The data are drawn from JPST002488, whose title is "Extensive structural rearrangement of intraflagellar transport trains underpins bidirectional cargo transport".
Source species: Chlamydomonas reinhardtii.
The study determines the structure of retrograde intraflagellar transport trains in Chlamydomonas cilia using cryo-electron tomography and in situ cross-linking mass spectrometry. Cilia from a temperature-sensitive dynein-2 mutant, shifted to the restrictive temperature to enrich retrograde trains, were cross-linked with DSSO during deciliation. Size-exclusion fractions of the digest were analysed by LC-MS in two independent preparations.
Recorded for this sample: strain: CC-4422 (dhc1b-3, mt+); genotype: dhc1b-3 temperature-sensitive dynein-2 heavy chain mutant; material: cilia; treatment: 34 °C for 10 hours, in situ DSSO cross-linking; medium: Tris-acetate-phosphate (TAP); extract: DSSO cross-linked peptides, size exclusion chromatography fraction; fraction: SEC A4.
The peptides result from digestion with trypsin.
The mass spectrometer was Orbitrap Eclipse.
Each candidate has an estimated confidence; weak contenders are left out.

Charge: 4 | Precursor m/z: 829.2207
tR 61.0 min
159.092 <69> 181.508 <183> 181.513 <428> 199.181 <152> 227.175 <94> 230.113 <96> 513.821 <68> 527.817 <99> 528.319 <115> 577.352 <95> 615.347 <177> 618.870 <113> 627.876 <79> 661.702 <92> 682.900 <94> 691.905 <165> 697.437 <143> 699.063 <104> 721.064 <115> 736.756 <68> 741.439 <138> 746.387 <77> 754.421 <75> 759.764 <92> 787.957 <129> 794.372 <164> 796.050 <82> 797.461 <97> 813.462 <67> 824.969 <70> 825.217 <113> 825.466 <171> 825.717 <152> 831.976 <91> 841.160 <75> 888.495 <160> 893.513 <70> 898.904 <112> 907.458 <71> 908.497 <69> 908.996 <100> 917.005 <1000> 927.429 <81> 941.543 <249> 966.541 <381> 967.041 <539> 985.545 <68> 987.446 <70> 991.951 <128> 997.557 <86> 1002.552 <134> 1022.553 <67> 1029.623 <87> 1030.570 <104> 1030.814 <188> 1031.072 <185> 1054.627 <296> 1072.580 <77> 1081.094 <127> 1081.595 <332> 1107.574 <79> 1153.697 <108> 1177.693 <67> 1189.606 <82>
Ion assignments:
697.437 → y7
1029.623 → y10 +GFK
787.957 → y15++
888.495 → y17++ +NS
917.005 → y18++ +G
966.541 → y19++ +V
1030.570 → y20++ +Q
1081.094 → y21++ +T
721.064 → y21+++
941.543 → b9
1054.627 → b10 +I
527.817 → b10++
1153.697 → b11 +V
577.352 → b11++
627.876 → b12++ +T
691.905 → b13++ +Q
741.439 → b14++ +V
908.497 → y18-NH3++
1072.580 → y21-NH3++
618.870 → b12-H2O++
682.900 → b13-H2O++
824.969 → precursor-NH3++++
199.181 → internal LL-CO
227.175 → internal LL
230.113 → internal TQ
528.319 → b10++ M+1
825.217 → precursor-NH3++++ M+1
825.466 → precursor-NH3++++ M+2
825.717 → precursor-NH3++++ M+3
908.996 → y18-NH3++ M+1
967.041 → y19++ M+1
1031.072 → y20++ M+1
Match: LRITIDTAGIVTQVGNSPTSLFGFKPAALLGR
ID confidence: 90%
PTMs: none | Elemental formula: C150H249N41O43 | Theoretical neutral mass: 3312.8558 Da | Share of listed intensity explained: 61% | Taxon: Chlamydomonas reinhardtii | Stretches of unproven order: L1-G9, N16-S17, P18-F22, G23-K25, P26-R32